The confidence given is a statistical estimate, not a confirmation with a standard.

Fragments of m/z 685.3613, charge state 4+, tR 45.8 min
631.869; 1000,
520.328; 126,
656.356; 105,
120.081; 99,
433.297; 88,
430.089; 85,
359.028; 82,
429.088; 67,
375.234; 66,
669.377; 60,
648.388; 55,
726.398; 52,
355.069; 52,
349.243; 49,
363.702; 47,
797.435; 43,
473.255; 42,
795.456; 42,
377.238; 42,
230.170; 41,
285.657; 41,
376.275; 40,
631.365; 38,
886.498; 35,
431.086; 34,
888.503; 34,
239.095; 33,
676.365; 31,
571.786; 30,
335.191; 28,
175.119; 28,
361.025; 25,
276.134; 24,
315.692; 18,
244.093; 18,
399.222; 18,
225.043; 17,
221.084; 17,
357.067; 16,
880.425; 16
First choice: [TMT6plex]-DAGPVGASSNGFNENLALFQSGK[TMT6plex] [0.90]
Chemical formula: C114[13C]8H190N30[15N]2O39; Precursor mass error: +3.1 ppm; Bond coverage: 9 of 22; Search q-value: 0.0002; Stretches of unproven order: D1-G3, P4-V5, S8-L18
Peak annotations:
mz,ion
520.328,y3
120.081,Imm-F
433.297,y2
669.377,b5
648.388,y4
726.398,b6
797.435,b7
473.255,b3
795.456,y5
230.170,whole tag
376.275,y1
631.365,y4-NH3
315.692,y4-H2O^2+

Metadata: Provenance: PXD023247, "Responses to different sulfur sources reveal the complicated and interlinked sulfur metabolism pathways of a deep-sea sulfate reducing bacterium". The material is from Oceanidesulfovibrio marinus. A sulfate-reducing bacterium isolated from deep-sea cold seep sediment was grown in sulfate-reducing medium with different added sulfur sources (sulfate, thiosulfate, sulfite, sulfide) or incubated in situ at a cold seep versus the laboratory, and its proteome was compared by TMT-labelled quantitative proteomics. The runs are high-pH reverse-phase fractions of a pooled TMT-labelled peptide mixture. Sample conditions: run type: fraction series; strain: CS1; material: cells. The protease used was trypsin. The mass spectrometer used was Q Exactive Plus, with HCD as the fragmentation method.